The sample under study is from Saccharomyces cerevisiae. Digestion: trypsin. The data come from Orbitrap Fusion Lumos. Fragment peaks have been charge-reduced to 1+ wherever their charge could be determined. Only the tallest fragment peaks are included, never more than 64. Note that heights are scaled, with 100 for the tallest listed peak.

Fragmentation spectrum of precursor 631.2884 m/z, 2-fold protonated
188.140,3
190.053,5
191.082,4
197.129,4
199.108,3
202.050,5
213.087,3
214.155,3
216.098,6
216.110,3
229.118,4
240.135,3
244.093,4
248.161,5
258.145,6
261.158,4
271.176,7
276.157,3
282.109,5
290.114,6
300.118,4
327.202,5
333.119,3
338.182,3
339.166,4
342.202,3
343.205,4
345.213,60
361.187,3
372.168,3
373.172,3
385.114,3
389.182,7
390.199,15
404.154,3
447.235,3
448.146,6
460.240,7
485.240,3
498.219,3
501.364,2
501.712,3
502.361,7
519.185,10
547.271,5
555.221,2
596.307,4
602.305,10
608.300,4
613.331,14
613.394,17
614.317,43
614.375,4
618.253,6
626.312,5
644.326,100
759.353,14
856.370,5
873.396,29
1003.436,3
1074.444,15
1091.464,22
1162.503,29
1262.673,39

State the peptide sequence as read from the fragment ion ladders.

The precursor is at m/z 631.2884, its charge is 2+, and its neutral mass is 1260.562 Da.

Starting from water plus a proton (19.018), the y series reads from the C-terminus:
y2 248.161: +229.143 = a gap consistent with K + T
y3 345.213: +97.052 = P
y4 460.240: +115.027 = D
y5 547.271: +87.031 = S
y6 644.326: +97.055 = P
y7 759.353: +115.027 = D
y8 873.396: +114.043 = N
y? 1091.464: +218.068 = a gap consistent with A + M(+15.99), or M + S
y? 1162.503: +71.039 = A
From the last y ion to the intact peptide (MH+): 99.07 = V

Starting from a proton (1.007), the b series reads from the N-terminus:
b? 389.182: +388.175 = an unassigned stretch
b? 618.253: +229.071 = a gap consistent with D + N

Sequence with mass gaps: VA{218.068}NDPSDP{229.143}.

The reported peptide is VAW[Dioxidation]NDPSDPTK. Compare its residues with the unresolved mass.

- W[Dioxidation]: calculated 218.069, observed 218.068
- TK: calculated 229.143, observed 229.143
Calculated mass 1260.562 Da; observed 1260.562 Da.

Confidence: 90%
Fragment matches: 644.326 y6+, 345.213 y3+, 1162.503 y10+, 873.396 y8+, 1091.464 y9+, 1074.444 y9-NH3+, 759.353 y7+, 519.185 int AW[Dioxidation]ND, 460.240 y4+, 389.182 b3+, 448.146 int W[Dioxidation]ND, 290.114 int AW[Dioxidation], 618.253 b5+, 282.109 int DPS-H2O, 248.161 y2+, 547.271 y5+, 856.370 y8-NH3+, 626.312 y6-H2O+, 327.202 y3-H2O+, 300.118 int DPS, 333.119 int W[Dioxidation]N, 199.108 int PT, 361.187 a3+, 498.219 int PSDPT, 213.087 int DP, 404.154 int AW[Dioxidation]N